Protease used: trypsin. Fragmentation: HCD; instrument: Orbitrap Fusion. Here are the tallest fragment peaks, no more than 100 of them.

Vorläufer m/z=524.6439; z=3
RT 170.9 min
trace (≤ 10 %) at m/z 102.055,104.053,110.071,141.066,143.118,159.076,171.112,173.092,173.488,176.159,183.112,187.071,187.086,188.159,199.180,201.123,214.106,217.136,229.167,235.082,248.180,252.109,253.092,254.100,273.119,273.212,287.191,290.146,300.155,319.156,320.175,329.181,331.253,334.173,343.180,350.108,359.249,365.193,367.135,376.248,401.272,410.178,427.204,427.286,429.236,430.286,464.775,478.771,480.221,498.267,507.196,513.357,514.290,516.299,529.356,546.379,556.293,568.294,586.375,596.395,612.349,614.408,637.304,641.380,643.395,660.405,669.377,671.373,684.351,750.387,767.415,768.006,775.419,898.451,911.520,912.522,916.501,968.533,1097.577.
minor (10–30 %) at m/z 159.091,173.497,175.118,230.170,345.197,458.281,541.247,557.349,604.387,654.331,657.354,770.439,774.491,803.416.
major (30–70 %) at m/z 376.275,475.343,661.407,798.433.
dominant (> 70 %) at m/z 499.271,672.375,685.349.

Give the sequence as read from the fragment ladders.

Precursor m/z 524.6439, charge 3+, neutral mass 1570.910 Da.

y ions read from the C-terminal end; the starting point is water plus a proton (19.018):
y1 376.275: +357.257 = K(+229.16)
y2 475.343: +99.068 = V
y3 604.387: +129.044 = E
y4 661.407: +57.020 = G
y5 774.491: +113.084 = L/I
MH+ exceeds the last y ion by 797.43, corresponding to an open gap

In the b series, reading runs from the N-terminus and begins at a proton (1.007):
b1 287.191: +286.184 = G with the terminal +229.16
b3 499.271: +212.080 = perhaps D + P (order unknown)
b4 685.349: +186.078 = W
b5 798.433: +113.084 = L/I
b6 911.520: +113.087 = L/I
b7 968.533: +57.013 = G
b8 1097.577: +129.044 = E
The gap from the last b ion to the whole peptide (MH+, less water) is 456.33, which corresponds to perhaps K(+229.16) + V (order unknown)

These singly charged ions give only part of the sequence: [TMT6plex]-G[212.080]WLLGEVK[TMT6plex]. L is written for L/I.

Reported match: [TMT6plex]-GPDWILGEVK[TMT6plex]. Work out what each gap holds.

PD accounts for the 212.080 gap (calc. 212.080).
The whole peptide comes to 1570.912 Da, against 1570.910 measured.

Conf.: very strong
Fragment ions:
376.28	y1
475.34	y2
604.39	y3
661.41	y4
774.49	y5
287.19	b1
499.27	b3
685.35	b4
798.43	b5
911.52	b6
968.53	b7
1097.58	b8
359.25	y1-NH3
586.38	y3-H2O
643.40	y4-H2O
657.35	a4
770.44	a5
143.12	int. LG-CO
159.08	int. GE-CO
171.11	int. LG
187.07	int. GE
300.16	int. LGE
102.06	E immonium
159.09	W immonium
230.17	cleaved tag
912.52	b6 M+1
Probable co-eluting peptide: [TMT6plex]-DLVDMLLNHDR (3+), giving y1 175.12, y2 290.15, y3 427.20, b2 458.28, y4 541.25, b3 557.35, y5 654.33, b4 672.38, y6 767.42, b5 803.42, y7 898.45, b6 916.50